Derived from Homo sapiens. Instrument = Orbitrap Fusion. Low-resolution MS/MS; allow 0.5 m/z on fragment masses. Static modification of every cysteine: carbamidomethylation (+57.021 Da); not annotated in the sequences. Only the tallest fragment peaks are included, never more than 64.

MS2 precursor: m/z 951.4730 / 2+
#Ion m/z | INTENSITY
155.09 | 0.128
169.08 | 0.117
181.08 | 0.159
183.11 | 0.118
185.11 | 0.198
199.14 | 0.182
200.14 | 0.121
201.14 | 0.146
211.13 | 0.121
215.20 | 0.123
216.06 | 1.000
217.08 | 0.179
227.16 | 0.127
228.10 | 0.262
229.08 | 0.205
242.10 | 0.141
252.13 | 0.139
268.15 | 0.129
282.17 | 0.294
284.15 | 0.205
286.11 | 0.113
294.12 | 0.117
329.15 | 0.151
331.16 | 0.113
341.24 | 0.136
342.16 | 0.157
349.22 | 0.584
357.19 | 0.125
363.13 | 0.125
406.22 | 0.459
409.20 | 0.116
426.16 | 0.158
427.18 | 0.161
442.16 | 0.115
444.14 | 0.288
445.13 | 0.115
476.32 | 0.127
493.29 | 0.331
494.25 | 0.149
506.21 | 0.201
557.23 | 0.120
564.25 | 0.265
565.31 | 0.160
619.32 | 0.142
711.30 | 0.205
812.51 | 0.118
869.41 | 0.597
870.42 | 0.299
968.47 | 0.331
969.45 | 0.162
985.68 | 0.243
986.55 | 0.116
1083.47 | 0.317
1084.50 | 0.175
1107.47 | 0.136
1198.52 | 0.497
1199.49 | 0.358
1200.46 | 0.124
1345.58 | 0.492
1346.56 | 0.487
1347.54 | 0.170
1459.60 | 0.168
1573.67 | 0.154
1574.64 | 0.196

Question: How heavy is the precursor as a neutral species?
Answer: 1900.931 Da, found by subtracting 1.00728 from the m/z and multiplying the difference by 2.

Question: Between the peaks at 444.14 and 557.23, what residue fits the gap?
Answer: The step is 113.09; leucine or isoleucine (L/I) has residue mass 113.08 and matches it.

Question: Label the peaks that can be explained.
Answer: y1+ +K[Label:13C(6)15N(2)] (155.09), y2+ +P (252.13), y3+ +P (349.22), y4+ +G (406.22), y5+ +S (493.29), y6+ +A (564.25), y7+ +F (711.30), y8+ +T (812.51), y9+ +G (869.41), y10+ +V (968.47), y11+ +D (1083.47), y12+ +D (1198.52), y13+ +F (1345.58), y15+ +DL (1573.67), b2+ +SQ (216.06), b3+ +L (329.15), b4+ +D (444.14), b5+ +L (557.23), y3-H2O+ (331.16), b2-NH3+ (199.14), b4-H2O+ (426.16), b4-NH3+ (427.18), b4+ iso1 (445.13), y5+ iso1 (494.25), y9+ iso1 (870.42), y10+ iso1 (969.45), y11+ iso1 (1084.50), y12+ iso1 (1199.49), y13+ iso1 (1346.56)

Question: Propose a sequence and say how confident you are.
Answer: SQLDLFDDVGTFASGPPK[Label:13C(6)15N(2)], 99%

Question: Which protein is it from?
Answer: ADP-ribosylation factor GTPase-activating protein 2 (ARFGAP2, Q8N6H7), residues 340 to 357.

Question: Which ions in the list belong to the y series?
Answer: y1, y2, y3, y4, y5, y6, y7, y8, y9, y10, y11, y12, y13 and y15.

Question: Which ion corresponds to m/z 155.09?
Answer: m/z 155.09: y1+, the last residue (K), charge 1+.

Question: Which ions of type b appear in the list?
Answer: b2, b3, b4 and b5.